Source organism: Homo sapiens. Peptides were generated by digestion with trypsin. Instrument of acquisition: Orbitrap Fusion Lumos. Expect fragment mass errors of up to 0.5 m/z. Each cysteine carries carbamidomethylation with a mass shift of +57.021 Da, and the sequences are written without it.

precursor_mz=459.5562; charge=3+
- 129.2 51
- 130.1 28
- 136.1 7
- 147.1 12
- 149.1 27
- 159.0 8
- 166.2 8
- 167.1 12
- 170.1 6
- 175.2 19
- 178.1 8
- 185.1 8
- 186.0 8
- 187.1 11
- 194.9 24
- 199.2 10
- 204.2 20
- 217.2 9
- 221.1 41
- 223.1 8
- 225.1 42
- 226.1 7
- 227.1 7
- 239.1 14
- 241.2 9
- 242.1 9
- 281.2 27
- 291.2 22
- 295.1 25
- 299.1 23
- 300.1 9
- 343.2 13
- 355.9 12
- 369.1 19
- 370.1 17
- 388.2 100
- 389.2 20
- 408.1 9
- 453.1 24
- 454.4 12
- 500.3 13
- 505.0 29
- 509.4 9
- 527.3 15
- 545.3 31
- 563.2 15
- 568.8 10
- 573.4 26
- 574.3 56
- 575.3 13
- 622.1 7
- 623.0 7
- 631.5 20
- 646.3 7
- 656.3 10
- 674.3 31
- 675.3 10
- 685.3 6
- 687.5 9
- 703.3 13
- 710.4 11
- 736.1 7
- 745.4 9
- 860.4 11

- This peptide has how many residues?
  It contains 13 residues.

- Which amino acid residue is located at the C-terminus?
  Lysine, symbol K.

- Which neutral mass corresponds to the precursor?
  Neutral mass = 3 × (m/z − 1.00728) = 1375.647 Da.

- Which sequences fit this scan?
  KLTSDEEGEPSGK
Reliability: almost certain, 99%
Competing matches: nothing close

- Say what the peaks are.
  147.1 → y1
204.2 → y2
291.2 → y3
388.2 → y4
574.3 → y6
703.3 → y7
545.3 → b5
674.3 → b6
860.4 → b8
129.2 → y1-H2O
187.1 → y2-NH3
685.3 → y7-H2O
225.1 → b2-NH3
527.3 → b5-H2O
656.3 → b6-H2O
646.3 → a6
343.2 → b3 or y7-H2O²⁺
389.2 → y4 iso1
575.3 → y6 iso1
675.3 → b6 iso1

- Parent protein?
  RNA polymerase-associated protein LEO1 (LEO1, Q8WVC0), residues 627 to 639.

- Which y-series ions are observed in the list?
  y1, y2, y3, y4, y6 and y7.

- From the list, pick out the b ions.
  b5, b6 and b8.